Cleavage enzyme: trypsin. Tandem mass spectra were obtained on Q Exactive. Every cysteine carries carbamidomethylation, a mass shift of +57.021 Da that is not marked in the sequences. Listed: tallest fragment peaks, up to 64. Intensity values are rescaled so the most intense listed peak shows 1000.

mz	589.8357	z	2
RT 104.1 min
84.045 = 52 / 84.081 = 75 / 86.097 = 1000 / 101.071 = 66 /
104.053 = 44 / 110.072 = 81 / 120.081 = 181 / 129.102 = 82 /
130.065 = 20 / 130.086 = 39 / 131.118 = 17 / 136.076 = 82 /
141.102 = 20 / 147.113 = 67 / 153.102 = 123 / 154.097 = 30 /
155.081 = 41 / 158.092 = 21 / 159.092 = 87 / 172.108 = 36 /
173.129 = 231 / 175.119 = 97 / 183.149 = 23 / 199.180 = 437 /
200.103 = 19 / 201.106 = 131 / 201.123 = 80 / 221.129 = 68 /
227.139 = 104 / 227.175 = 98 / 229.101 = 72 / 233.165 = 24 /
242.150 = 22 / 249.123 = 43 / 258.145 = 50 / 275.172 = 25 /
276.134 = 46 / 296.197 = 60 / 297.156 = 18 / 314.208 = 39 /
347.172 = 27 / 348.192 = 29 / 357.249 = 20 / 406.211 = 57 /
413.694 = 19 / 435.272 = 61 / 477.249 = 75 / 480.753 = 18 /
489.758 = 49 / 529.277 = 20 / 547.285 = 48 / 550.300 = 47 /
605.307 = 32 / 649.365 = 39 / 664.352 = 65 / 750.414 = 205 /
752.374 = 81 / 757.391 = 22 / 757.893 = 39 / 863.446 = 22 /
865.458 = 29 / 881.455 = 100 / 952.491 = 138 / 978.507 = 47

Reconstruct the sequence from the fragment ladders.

The precursor's neutral mass is 1177.657 Da, given m/z 589.8357 and charge 2+.

y ions, from the C-terminus, starting at water plus a proton (19.018):
y1 147.113: +128.095 = K
y2 275.172: +128.059 = Q
y3 406.211: +131.039 = M
y4 477.249: +71.038 = A
y5 605.307: +128.058 = Q
y6 752.374: +147.067 = F
y7 865.458: +113.084 = L/I
y8 952.491: +87.033 = S
MH+ - last y ion: 226.17 = perhaps L/I + L/I

b ladder from the N-terminus, baseline proton = 1.007:
b2 227.175: +226.168 = perhaps L/I + L/I
b3 314.208: +87.033 = S

Putting the steps together: (226.168 Da)SLFQAMQK. This is not a full sequence. Any L could be I.

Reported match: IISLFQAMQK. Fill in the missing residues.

Gap 226.168 -> II (226.168)
The whole peptide comes to 1177.653 Da, against 1177.657 measured.

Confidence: almost certain
What each peak is: 84.045: Q-NH3 immonium | 84.081: K-NH3 immonium | 86.097: L/I immonium | 101.071: Q immonium | 104.053: M immonium | 120.081: F immonium | 129.102: y(1)-H2O | 130.086: y(1)-NH3 | 147.113: y(1) | 172.108: internal QA-CO | 173.129: internal IS-CO | 199.180: a(2) | 200.103: internal QA | 201.123: internal IS | 227.175: b(2) | 258.145: y(2)-NH3 | 275.172: y(2) | 276.134: internal FQ | 296.197: b(3)-H2O | 314.208: b(3) | 347.172: internal FQA | 348.192: internal SLF | 406.211: y(3) | 477.249: y(4) | 605.307: y(5) | 752.374: y(6) | 865.458: y(7) | 952.491: y(8)